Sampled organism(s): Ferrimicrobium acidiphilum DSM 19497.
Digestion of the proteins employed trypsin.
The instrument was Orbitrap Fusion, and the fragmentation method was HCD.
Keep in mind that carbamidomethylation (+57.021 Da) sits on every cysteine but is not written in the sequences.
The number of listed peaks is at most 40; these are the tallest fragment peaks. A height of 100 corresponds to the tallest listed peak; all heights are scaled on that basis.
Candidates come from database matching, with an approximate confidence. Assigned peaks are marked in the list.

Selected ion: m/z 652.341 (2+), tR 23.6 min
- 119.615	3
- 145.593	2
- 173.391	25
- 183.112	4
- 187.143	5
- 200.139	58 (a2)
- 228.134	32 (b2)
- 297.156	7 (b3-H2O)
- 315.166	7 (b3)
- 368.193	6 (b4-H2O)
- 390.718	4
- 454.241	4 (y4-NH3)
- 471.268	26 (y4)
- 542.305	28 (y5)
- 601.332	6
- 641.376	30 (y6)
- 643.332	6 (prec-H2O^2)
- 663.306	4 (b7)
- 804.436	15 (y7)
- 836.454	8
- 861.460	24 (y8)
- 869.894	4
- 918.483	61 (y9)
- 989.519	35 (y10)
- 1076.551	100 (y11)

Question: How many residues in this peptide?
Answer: Residues: 13.

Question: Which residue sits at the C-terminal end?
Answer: Residue: arginine (R).

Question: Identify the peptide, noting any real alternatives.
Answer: NISAGGYVAPQAR
Confidence: 99%